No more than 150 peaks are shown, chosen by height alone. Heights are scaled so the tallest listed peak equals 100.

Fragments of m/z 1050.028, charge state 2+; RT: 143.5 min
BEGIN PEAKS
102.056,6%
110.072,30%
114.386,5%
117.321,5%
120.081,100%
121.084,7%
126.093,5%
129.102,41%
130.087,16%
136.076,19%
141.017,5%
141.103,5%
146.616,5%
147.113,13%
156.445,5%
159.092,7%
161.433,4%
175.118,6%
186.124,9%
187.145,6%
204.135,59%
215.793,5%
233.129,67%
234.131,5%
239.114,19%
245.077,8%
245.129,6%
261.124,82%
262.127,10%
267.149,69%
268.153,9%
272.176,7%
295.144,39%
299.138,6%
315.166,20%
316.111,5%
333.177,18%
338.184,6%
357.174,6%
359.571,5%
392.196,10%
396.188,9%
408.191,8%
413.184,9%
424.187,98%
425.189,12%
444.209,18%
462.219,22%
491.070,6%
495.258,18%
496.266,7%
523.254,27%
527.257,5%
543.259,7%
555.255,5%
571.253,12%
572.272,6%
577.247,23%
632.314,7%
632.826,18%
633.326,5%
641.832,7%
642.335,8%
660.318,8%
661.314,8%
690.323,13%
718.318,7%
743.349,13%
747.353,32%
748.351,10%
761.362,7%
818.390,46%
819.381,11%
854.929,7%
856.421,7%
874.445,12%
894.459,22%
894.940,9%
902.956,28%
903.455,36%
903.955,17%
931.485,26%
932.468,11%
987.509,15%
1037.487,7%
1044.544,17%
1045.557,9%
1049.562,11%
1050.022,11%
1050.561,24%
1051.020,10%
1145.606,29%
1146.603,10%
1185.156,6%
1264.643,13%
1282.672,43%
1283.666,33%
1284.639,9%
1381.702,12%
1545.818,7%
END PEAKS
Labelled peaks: 102.056 imm. E | 110.072 imm. H | 120.081 imm. F | 121.084 imm. F M+1 | 129.102 y_1-H2O | 130.087 y_1-NH3 | 136.076 imm. Y | 147.113 y_1 | 186.124 y_2-H2O | 204.135 y_2 | 233.129 internal PY-CO | 234.131 internal PY-CO M+1 | 239.114 internal HT | 245.077 internal DE | 245.129 internal FP | 261.124 internal PY | 262.127 internal PY M+1 | 267.149 a_2 | 268.153 a_2 M+1 | 295.144 b_2 | 315.166 y_3-H2O | 316.111 internal EEG | 333.177 y_3 | 338.184 internal VHT | 357.174 internal AGLD | 392.196 b_3 | 408.191 internal FPY | 424.187 internal PYY | 425.189 internal PYY M+1 | 444.209 y_4-H2O | 462.219 y_4 | 523.254 internal PYYV | 555.255 b_4 | 571.253 internal FPYY | 577.247 y_5 | 632.826 y_12-H2O^2 | 633.326 y_12-H2O^2 M+1 | 641.832 y_12^2 | 642.335 y_12^2 M+1 | 660.318 internal PYYVH | 690.323 y_6 | 718.318 b_5 | 747.353 y_7 | 748.351 y_7 M+1 | 761.362 internal PYYVHT | 818.390 y_8 | 894.459 y_16-NH3^2 | 902.956 y_16^2 | 903.455 y_16^2 M+1 | 903.955 y_16^2 M+2 | 931.485 y_9 | 1037.487 b_8-H2O | 1044.544 y_10 | 1045.557 y_10 M+1 | 1050.022 prec^2 | 1145.606 y_11 | 1146.603 y_11 M+1 | 1264.643 y_12-H2O | 1282.672 y_12 | 1283.666 y_12 M+1
Assignment: FFPYYVHTIIAGLDEEGK, probability 99%
Modifications: none | Molecular formula: C101H143N21O28 | Share of listed intensity explained: 81% | Backbone bonds with an ion: 16 of 17 | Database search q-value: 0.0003 | Protein: Proteasome core particle subunit beta 6 (DASC09_023450, A0AAV5QJ92)

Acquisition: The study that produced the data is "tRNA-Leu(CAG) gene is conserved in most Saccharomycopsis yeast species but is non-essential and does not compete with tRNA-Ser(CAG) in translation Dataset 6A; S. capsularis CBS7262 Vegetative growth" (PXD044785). The sample was obtained from Saccharomycopsis capsularis. Experimental condition: strain: CBS7262; material: cells; time: vegetative growth, 3 days; medium: YPD agar. Digestion was done with trypsin. Acquisition: HCD on Q Exactive.